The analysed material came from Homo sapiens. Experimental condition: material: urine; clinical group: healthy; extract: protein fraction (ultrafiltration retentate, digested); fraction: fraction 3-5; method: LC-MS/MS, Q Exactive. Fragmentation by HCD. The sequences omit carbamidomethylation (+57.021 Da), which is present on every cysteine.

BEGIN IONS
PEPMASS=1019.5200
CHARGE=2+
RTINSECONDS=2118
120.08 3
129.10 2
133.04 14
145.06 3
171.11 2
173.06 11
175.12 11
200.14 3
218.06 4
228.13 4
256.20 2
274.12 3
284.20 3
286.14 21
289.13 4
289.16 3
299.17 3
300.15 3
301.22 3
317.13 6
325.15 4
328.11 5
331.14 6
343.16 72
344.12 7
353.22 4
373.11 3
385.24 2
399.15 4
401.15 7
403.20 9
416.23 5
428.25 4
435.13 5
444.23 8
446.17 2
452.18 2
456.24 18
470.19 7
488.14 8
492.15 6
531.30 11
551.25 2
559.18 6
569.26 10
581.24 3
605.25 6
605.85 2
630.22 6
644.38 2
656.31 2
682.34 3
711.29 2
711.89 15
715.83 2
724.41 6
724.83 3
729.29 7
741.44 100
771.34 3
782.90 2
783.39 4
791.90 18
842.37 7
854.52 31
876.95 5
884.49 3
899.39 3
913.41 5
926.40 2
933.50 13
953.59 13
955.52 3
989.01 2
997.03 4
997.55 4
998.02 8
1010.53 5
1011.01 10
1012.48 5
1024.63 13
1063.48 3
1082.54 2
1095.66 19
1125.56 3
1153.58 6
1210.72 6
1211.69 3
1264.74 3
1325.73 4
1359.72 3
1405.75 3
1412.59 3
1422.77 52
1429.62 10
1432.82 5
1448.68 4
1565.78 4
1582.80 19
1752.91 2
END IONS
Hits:
#1 (carb)-ELGICPDDAAVIPIKNNR (99%)
Modified residues: carbamylation on the N-terminus
Chemical formula: C86H144N26O29S
Explained intensity: 72%
Cleavages seen: 17 of 17
From protein: Prolactin-inducible protein (PIP, P12273)
Position in protein: 119-136
Stretches of unproven order: none
Assignments: 175.12: y1, 289.16: y2, 403.20: y3, 531.30: y4, 644.38: y5, 741.44: y6, 854.52: y7, 953.59: y8, 1024.63: y9, 1095.66: y10, 605.85: y11++, 1325.73: y12, 1422.77: y13, 711.89: y13++, 1582.80: y14, 791.90: y14++, 1752.91: y16, 876.95: y16++, 933.50: y17++, 173.06: b1, 286.14: b2, 343.16: b3, 456.24: b4, 724.41: y6-NH3, 1405.75: y13-NH3, 1565.78: y14-NH3, 782.90: y14-H2O++, 783.39: y14-NH3++, 325.15: b3-H2O, 145.06: a1, 428.25: a4, 1011.01: precursor-NH3++, 171.11: internal LG, 274.12: internal IC, 284.20: internal LGI, 328.11: internal PDD, 331.14: internal GIC, 373.11: internal CPD, 399.15: internal PDDA, 444.23: internal LGIC, 470.19: internal PDDAA, 488.14: internal CPDD, 569.26: internal PDDAAV, 133.04: imm(C(cam))